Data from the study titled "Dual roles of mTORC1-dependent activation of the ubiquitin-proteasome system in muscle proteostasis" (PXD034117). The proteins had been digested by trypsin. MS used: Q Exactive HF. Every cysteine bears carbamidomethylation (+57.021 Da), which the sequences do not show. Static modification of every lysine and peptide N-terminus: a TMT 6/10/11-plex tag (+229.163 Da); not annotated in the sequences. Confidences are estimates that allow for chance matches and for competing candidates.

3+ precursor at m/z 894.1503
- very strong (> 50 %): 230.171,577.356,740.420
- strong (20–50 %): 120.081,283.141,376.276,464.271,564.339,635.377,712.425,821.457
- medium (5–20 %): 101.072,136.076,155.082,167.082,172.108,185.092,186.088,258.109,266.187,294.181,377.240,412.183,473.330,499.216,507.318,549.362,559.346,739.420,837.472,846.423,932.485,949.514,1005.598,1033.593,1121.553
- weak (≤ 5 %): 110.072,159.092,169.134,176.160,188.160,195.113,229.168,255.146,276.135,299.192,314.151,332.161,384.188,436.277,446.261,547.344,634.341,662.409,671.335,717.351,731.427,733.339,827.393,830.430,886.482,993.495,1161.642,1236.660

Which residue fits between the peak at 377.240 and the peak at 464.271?
The distance between the peaks is 87.031, which fits the residue mass of serine (S), 87.032.

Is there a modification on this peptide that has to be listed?
Nope.

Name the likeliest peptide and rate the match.
- FSLYPPVPGQESSLQWAGMK: very strong, 99%

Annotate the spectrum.
y1 = 376.276; y2 = 507.318; y3 = 564.339; y4 = 635.377; y5 = 821.457; y6 = 949.514; y9 = 1236.660; b1 = 377.240; b2 = 464.271; b3 = 577.356; b4 = 740.420; b5 = 837.472; b7 = 1033.593; y6-NH3 = 932.485; b2-H2O = 446.261; b3-H2O = 559.346; a2 = 436.277; a3 = 549.362; a4 = 712.425; a7 = 1005.598; int PG = 155.082; int GQ = 186.088; int PP = 195.113; int QE = 258.109; int PGQ = 283.141; int PPV = 294.181; int PGQE = 412.183; int PGQES = 499.216; imm Q = 101.072; imm F = 120.081; imm Y = 136.076; imm W = 159.092; intact tag = 230.171

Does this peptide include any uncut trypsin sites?
The peptide contains none.

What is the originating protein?
Small ribosomal subunit protein uS11m (Mrps11, Q9DCA2), residues 57 to 76.

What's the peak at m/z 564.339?
The m/z 564.339 peak is y3, meaning the last 3 residues (GMK), charge 1+.